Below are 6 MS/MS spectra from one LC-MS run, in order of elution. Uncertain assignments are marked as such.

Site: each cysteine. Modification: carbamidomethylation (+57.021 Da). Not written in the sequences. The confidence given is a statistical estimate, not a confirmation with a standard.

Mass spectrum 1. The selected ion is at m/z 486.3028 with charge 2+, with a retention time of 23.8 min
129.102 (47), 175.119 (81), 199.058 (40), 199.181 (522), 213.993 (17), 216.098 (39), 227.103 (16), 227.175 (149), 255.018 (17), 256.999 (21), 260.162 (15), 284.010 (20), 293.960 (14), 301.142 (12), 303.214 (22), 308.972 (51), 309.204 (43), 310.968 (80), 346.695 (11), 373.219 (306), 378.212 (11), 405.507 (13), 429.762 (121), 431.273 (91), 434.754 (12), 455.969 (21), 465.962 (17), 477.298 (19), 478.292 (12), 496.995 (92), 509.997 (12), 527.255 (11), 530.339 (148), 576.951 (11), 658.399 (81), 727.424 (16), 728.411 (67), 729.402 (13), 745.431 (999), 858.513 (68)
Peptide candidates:
- LISQVQKR (confidence 99%)
Modified residues: none
Precursor error: -1.4 ppm
Share of listed intensity explained: 81%
Backbone bonds with an ion: 7 of 7
Ions assigned: y6 = 745.431 | a2 = 199.181 | y6^2 = 373.219 | b2 = 227.175 | y4 = 530.339 | y7^2 = 429.762 | y3 = 431.273 | y5 = 658.399 | y1 = 175.119 | y7 = 858.513 | y6-NH3 = 728.411 | SQ internal = 216.098 | y2 = 303.214 | precursor-H2O^2 = 477.298 | y6-H2O = 727.424

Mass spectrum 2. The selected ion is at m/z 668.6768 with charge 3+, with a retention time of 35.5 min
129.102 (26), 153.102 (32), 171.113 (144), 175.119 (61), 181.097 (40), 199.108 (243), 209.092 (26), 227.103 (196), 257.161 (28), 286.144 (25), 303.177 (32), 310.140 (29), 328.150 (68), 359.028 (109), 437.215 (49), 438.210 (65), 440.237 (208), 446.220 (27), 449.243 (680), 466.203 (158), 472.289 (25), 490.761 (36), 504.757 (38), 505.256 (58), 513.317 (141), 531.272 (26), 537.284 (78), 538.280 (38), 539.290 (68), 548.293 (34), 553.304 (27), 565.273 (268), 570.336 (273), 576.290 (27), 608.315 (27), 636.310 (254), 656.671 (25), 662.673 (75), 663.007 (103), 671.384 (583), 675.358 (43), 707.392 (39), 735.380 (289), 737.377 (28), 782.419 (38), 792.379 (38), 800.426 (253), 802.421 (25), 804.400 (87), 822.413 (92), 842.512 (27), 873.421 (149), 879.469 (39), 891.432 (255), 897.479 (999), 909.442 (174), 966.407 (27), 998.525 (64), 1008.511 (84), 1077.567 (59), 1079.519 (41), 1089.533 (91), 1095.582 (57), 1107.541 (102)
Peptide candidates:
- (ac)-ASAGHVAVSSPTPETGPLQR (confidence 99%)
Modified residues: acetylation on the N-terminus
Precursor error: +0.7 ppm
Share of listed intensity explained: 86%
Backbone bonds with an ion: 14 of 19
Ions assigned: y8 = 897.479 | y8^2 = 449.243 | y6 = 671.384 | b8 = 735.380 | y5 = 570.336 | b6 = 565.273 | b10-H2O = 891.432 | b7 = 636.310 | y7 = 800.426 | PT internal = 199.108 | y8-H2O^2 = 440.237 | PE internal = 227.103 | b10 = 909.442 | b5 = 466.203 | VA internal = 171.113 | y4 = 513.317 | precursor-NH3^3 = 663.007 | b12 = 1107.541 | b9 = 822.413 | b12-H2O = 1089.533 | b9-H2O = 804.400 | precursor-H2O^3 = 662.673 | TPE internal = 328.150 | y10-H2O^2 = 539.290 | a5 = 438.210 | y9 = 998.525 | y1 = 175.119 | y10-H2O = 1077.567 | y10 = 1095.582 | PT-H2O internal = 181.097 | y8-H2O = 879.469 | y7-H2O = 782.419 | y9-H2O^2 = 490.761 | y10^2 = 548.293 | y2 = 303.177 | TPE-H2O internal = 310.140 | y4^2 = 257.161 | y5-NH3 = 553.304 | a7 = 608.315 | b10-H2O^2 = 446.220 | PE-H2O internal = 209.092

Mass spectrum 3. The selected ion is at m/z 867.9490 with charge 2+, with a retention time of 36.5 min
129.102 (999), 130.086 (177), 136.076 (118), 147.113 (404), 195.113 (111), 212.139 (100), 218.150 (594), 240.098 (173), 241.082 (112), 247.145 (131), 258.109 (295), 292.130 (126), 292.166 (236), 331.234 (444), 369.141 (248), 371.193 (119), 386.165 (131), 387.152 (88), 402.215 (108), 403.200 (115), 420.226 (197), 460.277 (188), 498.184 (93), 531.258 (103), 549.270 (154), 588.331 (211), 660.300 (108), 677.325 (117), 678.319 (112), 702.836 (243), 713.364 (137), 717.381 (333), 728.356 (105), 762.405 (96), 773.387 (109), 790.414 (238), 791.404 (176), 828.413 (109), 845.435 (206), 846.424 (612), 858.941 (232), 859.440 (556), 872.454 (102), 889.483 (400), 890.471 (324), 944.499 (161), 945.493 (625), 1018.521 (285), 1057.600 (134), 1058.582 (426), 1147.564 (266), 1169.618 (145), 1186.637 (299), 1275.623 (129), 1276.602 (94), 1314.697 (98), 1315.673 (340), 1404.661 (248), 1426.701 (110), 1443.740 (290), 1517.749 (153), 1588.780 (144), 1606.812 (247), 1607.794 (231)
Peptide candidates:
- KYQEQLVQ(deam)EQELAK (confidence 99%)
Modified residues: deamidation on Q8
Precursor error: -0.1 ppm
Share of listed intensity explained: 84%
Backbone bonds with an ion: 13 of 13
Ions assigned: y1-H2O = 129.102 | y8 = 945.493 | y7 = 846.424 | y2 = 218.150 | precursor-NH3^2 = 859.440 | y3 = 331.234 | y9 = 1058.582 | y1 = 147.113 | b7 = 889.483 | y11 = 1315.673 | y6 = 717.381 | y10 = 1186.637 | QE internal = 258.109 | y12 = 1443.740 | b8 = 1018.521 | b9 = 1147.564 | Q(deam)EQ-H2O internal = 369.141 | b11 = 1404.661 | y13 = 1606.812 | b11^2 = 702.836 | b6 = 790.414 | b2 = 292.166 | precursor-H2O^2 = 858.941 | y5 = 588.331 | b3 = 420.226 | y4 = 460.277 | y1-NH3 = 130.086 | QE-H2O internal = 240.098 | b4 = 549.270 | b12 = 1517.749 | y10-NH3 = 1169.618 | b13 = 1588.780 | y12-H2O^2 = 713.364 | QEQ internal = 386.165 | b10 = 1275.623 | YQ internal = 292.130 | EQL internal = 371.193 | imm. Y = 136.076 | b5 = 677.325 | b3-NH3 = 403.200 | y12-NH3 = 1426.701 | y7-H2O = 828.413 | b6-NH3 = 773.387 | b3-H2O = 402.215 | b5-NH3 = 660.300 | b4-H2O = 531.258 | b7-NH3 = 872.454 | Q(deam)EQ internal = 387.152

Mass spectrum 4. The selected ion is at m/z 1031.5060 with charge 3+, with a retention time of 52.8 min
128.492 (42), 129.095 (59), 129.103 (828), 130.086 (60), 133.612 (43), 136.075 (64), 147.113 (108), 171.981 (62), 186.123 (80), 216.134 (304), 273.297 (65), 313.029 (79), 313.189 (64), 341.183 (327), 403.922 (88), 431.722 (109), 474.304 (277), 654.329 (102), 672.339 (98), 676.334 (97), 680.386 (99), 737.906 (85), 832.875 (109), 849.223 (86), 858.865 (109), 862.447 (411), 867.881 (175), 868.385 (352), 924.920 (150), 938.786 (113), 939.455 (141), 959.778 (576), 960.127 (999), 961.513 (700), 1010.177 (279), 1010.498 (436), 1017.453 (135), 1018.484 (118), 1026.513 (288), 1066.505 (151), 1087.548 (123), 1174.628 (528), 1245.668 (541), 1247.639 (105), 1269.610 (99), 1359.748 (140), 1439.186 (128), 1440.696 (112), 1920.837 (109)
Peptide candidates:
- SKPDKDLLM(ox)EEDDMALANVVMQEAQKK (confidence 50%)
- SKPDKDLLMEEDDM(ox)ALANVVMQEAQKK (confidence 40%)
The fragments leave the site open.
Ions assigned, assuming the first: y1-H2O = 129.103 | y8 = 961.513 | y11 = 1245.668 | y10 = 1174.628 | y7 = 862.447 | b15^2 13C = 868.385 | KPD internal = 341.183 | b2 = 216.134 | precursor-CH4SO^3 = 1010.177 | y4 = 474.304 | b15^2 = 867.881 | b19^2 = 1066.505 | y25^2 = 1439.186 | y7^2 = 431.722 | y1 = 147.113 | b3 = 313.189 | y1-NH3 = 130.086

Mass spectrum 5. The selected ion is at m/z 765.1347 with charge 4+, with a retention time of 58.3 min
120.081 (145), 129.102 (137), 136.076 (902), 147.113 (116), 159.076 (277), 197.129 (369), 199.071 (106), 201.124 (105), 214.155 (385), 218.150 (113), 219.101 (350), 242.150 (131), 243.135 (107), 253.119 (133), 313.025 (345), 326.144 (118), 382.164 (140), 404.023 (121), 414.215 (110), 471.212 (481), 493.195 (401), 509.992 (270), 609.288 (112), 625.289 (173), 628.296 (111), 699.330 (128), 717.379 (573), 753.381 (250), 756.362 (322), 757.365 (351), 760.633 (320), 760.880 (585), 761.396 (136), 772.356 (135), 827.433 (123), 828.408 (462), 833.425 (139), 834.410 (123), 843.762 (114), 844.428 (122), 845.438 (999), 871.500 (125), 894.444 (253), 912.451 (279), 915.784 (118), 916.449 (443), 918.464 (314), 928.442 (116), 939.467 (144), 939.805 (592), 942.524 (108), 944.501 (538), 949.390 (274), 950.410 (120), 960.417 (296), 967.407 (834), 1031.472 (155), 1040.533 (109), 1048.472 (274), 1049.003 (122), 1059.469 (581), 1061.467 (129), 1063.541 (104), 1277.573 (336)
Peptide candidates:
- QLASELEYDM(ox)KKYQEQLVQEQELAK (confidence 90%)
Modified residues: oxidation on M10
Precursor error: +2.8 ppm
Share of listed intensity explained: 43%
Backbone bonds with an ion: 8 of 24
Ions assigned: y7 = 845.438 | imm. Y = 136.076 | precursor-NH3^4 = 760.880 | y6 = 717.379 | y8 = 944.501 | y7-NH3 = 828.408 | b8-H2O = 916.449 | a2 = 214.155 | precursor-H2O^4 = 760.633 | AS internal = 159.076 | b7-H2O = 753.381 | b9-H2O = 1031.472 | y23^3 = 939.467 | y1-H2O = 129.102 | b2 = 242.150 | y7-H2O = 827.433 | b17-NH3^2 = 1049.003 | y22^3 = 915.784 | y1 = 147.113 | y20^3 = 843.762 | y2 = 218.150 | y7-H2O^2 = 414.215 | EL internal = 243.135 | y2-NH3 = 201.124

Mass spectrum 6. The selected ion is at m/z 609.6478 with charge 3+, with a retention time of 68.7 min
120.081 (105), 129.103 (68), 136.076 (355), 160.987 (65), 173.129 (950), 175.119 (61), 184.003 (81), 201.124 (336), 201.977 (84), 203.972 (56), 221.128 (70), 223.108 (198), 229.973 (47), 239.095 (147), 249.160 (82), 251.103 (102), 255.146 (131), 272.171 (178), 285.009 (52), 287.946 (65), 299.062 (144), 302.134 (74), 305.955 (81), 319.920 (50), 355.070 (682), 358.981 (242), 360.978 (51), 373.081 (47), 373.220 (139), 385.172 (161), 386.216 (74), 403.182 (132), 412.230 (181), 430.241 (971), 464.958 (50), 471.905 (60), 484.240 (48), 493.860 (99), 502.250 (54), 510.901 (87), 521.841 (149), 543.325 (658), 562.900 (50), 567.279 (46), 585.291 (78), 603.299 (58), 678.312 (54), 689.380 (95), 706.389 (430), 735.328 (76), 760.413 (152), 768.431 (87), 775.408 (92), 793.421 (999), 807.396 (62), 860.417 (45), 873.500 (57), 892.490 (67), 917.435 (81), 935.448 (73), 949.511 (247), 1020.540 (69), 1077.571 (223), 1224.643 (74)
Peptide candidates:
- SISDVTFGAGVSYIGTPR (confidence 99%)
Modified residues: none
Precursor error: +0.3 ppm
Share of listed intensity explained: 70%
Backbone bonds with an ion: 15 of 17
Ions assigned: y7 = 793.421 | y4 = 430.241 | a2 = 173.129 | y5 = 543.325 | y6 = 706.389 | imm. Y = 136.076 | b2 = 201.124 | y9 = 949.511 | y11 = 1077.571 | SY-CO internal = 223.108 | y4-H2O = 412.230 | y2 = 272.171 | b4-H2O = 385.172 | y3 = 373.220 | b4 = 403.182 | y2-NH3 = 255.146 | imm. F = 120.081 | SY internal = 251.103 | y7-H2O = 775.408 | b10-H2O = 917.435 | b6-H2O = 585.291 | SDV internal = 302.134 | y12 = 1224.643 | b10 = 935.448 | y10 = 1020.540 | y8 = 892.490 | b8 = 807.396 | y1 = 175.119 | b6 = 603.299 | b5 = 502.250 | b5-H2O = 484.240 | b9-H2O = 860.417

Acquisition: Sample source (organism): Homo sapiens. Digestion: trypsin. The spectra were recorded with HCD fragmentation.